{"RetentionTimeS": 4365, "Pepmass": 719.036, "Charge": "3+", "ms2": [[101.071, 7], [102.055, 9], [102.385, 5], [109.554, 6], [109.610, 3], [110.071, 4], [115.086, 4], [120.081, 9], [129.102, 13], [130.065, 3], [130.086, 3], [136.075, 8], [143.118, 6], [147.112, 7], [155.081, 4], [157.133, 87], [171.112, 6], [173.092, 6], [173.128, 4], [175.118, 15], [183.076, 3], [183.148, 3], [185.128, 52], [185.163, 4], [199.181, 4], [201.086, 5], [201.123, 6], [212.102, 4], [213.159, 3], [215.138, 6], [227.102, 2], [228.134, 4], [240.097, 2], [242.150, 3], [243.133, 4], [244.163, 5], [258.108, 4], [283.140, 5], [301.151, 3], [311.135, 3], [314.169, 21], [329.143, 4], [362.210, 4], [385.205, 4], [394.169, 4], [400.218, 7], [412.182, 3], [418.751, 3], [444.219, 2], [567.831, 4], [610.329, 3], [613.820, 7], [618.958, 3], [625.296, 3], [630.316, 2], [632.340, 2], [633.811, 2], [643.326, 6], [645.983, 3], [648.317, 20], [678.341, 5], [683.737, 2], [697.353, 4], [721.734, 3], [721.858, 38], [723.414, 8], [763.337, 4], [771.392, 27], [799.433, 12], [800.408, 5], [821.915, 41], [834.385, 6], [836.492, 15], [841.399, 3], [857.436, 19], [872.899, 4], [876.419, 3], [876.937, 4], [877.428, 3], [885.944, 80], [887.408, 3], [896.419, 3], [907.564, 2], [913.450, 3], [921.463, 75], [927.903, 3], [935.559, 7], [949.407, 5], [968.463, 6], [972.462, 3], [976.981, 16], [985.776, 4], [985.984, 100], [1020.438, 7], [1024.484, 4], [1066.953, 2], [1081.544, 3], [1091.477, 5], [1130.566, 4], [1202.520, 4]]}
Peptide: AIEAGATVSEQIADRPWGQR (99%)
Modified residues: none | Molecular formula: C92H147N29O31 | Theoretical neutral mass: 2154.0818 Da | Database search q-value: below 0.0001 | Source protein: VOC domain-containing protein (AXG93_3040s1390, A0A176W188) | Position in protein: 143-162 | Species: Marchantia polymorpha | Measured neutral mass: 2154.086 Da
Peak identities:
ion	m/z
Q immonium	101.071
E immonium	102.055
int(AT-H2O)	155.081
a(2)	157.133
int(AT)	173.092
int(TV-CO)	173.128
y(1)	175.118
int(EA-H2O)	183.076
b(2)	185.128
int(EA)	201.086
int(TV)	201.123
int(IE-CO)	215.138
int(EQ-H2O)	240.097
int(QI)	242.150
int(IE)	243.133
int(EQ)	258.108
int(AGAT)	301.151
b(3)	314.169
int(EAGA)	329.143
b(4)	385.205
y(6) 2+	400.218
y(10) 2+	613.820
y(5)	643.326
y(11) 2+	678.341
y(12) 2+	721.858
y(13) 2+	771.392
y(6)	799.433
b(9)	800.408
y(14) 2+	821.915
y(15) 2+	857.436
y(16)-H2O 2+	876.937
y(16)-NH3 2+	877.428
y(16) 2+	885.944
y(17) 2+	921.463
y(8)-NH3	968.463
y(18)-H2O 2+	976.981
y(18) 2+	985.984
y(9)-NH3	1081.544

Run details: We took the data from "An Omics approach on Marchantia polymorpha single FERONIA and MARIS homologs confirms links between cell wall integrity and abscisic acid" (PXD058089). Taxonomy: Marchantia polymorpha. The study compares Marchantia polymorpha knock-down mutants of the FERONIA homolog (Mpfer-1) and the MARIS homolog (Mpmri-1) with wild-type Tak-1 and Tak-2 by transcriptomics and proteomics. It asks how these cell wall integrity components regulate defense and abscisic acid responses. The sample: run type: fraction series; material: thallus with rhizoids; pooled conditions: Tak-1, Tak-2, Mpfer-1, Mpmri-1; extract: strong cation exchange fractionation; fraction: SCX fraction 8. Enzymatic digestion was performed using trypsin. MS instrument: Q Exactive Plus | fragmentation: HCD.